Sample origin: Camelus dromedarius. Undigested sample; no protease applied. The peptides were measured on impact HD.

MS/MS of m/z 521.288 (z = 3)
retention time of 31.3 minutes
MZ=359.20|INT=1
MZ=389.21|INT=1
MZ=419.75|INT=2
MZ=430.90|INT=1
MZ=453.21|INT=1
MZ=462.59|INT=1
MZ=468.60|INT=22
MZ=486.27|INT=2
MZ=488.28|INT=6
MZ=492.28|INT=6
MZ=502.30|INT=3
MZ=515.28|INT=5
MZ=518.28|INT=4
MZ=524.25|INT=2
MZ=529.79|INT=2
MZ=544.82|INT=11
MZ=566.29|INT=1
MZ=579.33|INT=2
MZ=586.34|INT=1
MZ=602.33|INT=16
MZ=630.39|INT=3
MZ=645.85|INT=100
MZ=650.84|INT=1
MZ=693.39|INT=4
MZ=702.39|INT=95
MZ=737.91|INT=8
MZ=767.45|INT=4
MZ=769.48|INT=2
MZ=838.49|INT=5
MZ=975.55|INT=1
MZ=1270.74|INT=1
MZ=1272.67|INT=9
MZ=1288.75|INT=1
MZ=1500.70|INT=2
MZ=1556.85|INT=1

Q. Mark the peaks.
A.
y3 +RVD	389.21
y4 +L	502.30
y5 +K	630.39
y6 +H	767.45
y7 +A	838.49
y7++	419.75
y8 +H	975.55
y8++	488.28
y9++ +L	544.82
y10++ +D	602.33
y11++ +S	645.85
y11+++	430.90
y12++ +L	702.39
y12+++	468.60
y13++ +A	737.91
y13+++	492.28
b4	359.20
y12-H2O++	693.39
parent-H2O+++	515.28
SDLH internal	453.21

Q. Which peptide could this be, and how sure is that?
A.
  SALSDLHAHKLRVD | high, 99%